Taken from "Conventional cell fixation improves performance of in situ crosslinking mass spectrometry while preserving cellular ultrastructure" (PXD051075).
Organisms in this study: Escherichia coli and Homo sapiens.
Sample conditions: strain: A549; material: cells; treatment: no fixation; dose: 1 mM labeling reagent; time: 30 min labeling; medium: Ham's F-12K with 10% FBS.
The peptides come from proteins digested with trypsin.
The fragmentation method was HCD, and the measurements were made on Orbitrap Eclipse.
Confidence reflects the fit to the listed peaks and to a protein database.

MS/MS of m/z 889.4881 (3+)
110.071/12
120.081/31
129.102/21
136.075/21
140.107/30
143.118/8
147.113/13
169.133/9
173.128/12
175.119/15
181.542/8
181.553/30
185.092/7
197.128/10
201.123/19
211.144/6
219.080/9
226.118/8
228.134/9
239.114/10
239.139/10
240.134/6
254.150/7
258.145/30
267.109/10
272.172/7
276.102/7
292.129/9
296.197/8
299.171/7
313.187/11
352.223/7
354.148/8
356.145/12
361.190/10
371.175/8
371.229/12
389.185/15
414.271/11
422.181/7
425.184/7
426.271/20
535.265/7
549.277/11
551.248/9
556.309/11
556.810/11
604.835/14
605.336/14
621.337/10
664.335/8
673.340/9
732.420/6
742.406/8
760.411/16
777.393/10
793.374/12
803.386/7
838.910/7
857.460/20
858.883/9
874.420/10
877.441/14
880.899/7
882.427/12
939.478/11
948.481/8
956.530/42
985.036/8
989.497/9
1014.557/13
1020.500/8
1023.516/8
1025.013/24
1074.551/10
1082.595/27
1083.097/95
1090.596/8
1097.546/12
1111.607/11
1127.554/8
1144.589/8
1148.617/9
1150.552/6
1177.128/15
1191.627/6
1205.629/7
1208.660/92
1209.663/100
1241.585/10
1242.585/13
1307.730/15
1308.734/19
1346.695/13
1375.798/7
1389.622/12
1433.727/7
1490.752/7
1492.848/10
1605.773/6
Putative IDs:
  ISLGMPVGPNAHK(+57.02)VPPPWLIAMQR, 0.75
Assigned peaks:
110.071 immonium H
173.128 a2
175.119 y1
201.123 b2
240.134 internal SLG-H2O
254.150 internal PVG
258.145 internal SLG
296.197 b3-H2O
371.229 b4
389.185 internal SLGM
556.309 y9++
556.810 y9++ isotope
604.835 y10++
605.336 y10++ isotope
956.530 y16++
985.036 y17++
1014.557 y8
1083.097 y19++
1111.607 y9
1148.617 y20++
1177.128 y21++
1191.627 y10-NH3
1208.660 y10
1209.663 y10 isotope
1307.730 y11
1308.734 y11 isotope
1492.848 y12